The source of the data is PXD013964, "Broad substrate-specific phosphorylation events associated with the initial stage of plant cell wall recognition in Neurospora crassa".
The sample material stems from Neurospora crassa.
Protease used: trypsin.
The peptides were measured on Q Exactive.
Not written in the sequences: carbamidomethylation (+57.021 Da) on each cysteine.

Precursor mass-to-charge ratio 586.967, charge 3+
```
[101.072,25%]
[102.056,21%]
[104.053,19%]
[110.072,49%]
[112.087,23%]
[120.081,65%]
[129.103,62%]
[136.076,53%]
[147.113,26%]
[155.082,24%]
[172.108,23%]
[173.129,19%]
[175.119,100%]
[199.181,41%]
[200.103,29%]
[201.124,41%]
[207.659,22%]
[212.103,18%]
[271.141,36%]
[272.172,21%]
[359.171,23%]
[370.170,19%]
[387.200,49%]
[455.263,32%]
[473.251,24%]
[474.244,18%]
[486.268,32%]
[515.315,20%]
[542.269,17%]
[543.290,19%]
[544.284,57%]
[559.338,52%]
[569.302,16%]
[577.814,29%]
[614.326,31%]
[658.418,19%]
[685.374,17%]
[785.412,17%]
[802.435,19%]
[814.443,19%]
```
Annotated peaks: 101.07: imm Q, 102.06: imm E, 104.05: imm M, 112.09: imm R-NH3, 120.08: imm F, 175.12: y1+, 359.17: int(PNF), 370.17: y3-NH3+, 387.20: y3+, 486.27: y4+, 614.33: y5+, 685.37: b6+, 814.44: y7+
Shortlist:
  IPNFVNMESLQVPDR, probability 90%
PTMs: none
Share of listed intensity explained: 36%
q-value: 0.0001
From protein: Saccharopine dehydrogenase [NAD(+), L-lysine-forming] (lys-4, Q7SFX6)
Position in protein: 253-267
Order taken from the database: I1-N6, M7-E8, S9-L10, P13-D14